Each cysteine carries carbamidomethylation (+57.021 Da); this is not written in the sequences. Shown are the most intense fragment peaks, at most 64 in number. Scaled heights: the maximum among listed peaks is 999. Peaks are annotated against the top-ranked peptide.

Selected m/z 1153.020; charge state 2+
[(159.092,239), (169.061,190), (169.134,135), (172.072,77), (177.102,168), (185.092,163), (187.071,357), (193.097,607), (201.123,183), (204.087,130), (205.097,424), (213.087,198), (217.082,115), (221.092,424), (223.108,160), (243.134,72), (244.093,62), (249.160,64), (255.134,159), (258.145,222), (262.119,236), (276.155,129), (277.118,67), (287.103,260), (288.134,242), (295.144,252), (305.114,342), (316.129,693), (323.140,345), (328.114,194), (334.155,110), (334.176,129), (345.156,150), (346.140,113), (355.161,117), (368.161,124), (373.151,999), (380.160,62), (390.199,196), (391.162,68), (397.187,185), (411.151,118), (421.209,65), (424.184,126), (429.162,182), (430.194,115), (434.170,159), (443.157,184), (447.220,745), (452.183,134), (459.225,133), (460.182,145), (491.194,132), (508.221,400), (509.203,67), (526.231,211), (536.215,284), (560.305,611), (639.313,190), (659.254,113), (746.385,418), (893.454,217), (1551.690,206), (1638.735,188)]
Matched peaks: 276.155 [y2] | 390.199 [y3] | 447.220 [y4] | 560.305 [y5] | 746.385 [y6] | 893.454 [y7] | 1551.690 [y13] | 1638.735 [y14] | 187.071 [b2] | 391.162 [b4] | 258.145 [y2-H2O] | 430.194 [y4-NH3] | 169.061 [b2-H2O] | 316.129 [b3-H2O] | 373.151 [b4-H2O] | 536.215 [b5-H2O] | 172.072 [int GN] | 177.102 [int GF-CO] | 185.092 [int SP] | 193.097 [int GY-CO] | 201.123 [int LS] | 205.097 [int GF] | 213.087 [int PD] | 217.082 [int DT] | 221.092 [int GY] | 244.093 [int NE] | 262.119 [int GFG] | 277.118 [int EF] | 328.114 [int PDD] | 334.155 [int FW] | 334.176 [int GYL] | 368.161 [int FGY] | 421.209 [int GYLS] | 429.162 [int PDDT] | 659.254 [int PDDTTE] | 159.092 [immonium W]
Top hit: EGFGYLSPDDTTEFWLGNEK
P(correct): 0.99
Calculated monoisotopic mass: 2304.0223 Da | Explained intensity: 67% | Backbone bonds with an ion: 10 of 19

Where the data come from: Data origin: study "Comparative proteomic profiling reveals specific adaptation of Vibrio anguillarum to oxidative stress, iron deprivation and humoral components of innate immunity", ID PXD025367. Sample conditions: organism: Vibrio anguillarum. Enzymatic digestion was performed using trypsin. Data were collected with HCD fragmentation on Q Exactive.